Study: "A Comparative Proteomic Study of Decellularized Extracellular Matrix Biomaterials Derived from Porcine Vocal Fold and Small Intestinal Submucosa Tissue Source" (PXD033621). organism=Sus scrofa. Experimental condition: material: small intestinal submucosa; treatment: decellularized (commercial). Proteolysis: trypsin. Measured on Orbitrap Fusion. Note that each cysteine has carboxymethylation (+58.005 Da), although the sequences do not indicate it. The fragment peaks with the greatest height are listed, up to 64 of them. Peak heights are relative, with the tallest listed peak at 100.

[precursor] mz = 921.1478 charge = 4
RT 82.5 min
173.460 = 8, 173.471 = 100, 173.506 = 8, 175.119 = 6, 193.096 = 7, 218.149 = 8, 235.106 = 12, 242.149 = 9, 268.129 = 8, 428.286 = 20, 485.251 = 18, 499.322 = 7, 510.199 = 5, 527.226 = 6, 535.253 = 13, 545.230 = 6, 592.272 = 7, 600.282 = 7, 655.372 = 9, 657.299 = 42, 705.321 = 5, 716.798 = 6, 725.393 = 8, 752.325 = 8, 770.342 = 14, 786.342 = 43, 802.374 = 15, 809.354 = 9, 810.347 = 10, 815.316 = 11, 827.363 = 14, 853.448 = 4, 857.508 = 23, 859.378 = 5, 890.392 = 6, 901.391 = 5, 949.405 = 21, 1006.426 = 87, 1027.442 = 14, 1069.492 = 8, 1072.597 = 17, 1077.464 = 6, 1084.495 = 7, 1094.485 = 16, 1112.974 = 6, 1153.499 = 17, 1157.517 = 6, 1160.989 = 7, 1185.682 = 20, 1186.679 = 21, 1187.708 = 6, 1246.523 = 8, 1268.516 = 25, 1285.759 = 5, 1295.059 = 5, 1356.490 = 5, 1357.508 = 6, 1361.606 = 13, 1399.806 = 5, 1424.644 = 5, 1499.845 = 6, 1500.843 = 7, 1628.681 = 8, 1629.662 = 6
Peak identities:
175.119	y1
268.129	internal-GPP(ox)
485.251	y3
527.226	b6-H2O
535.253	internal-PP(ox)GPP(ox)G
545.230	b6
600.282	y4
657.299	y5
752.325	b9-H2O
770.342	b9
786.342	y6
809.354	b10-H2O
827.363	b10
949.405	y7
1006.426	y8
1077.464	b13-NH3
1094.485	b13
1153.499	y9
1160.989	y22(2+)
1268.516	y10
1361.606	b16
Proposed sequence: GSQGSQGPAGPP(ox)GPP(ox)GPP(ox)GP(ox)PGPSGGGYDFGYEGDFYR, doubtful, 20%; else GSQGSQGPAGP(ox)PGPP(ox)GPP(ox)GPP(ox)GPSGGGYDFGYEGDFYR, doubtful, 20%; else other, tentative, 60%
Precursor neutral mass: 3680.562 Da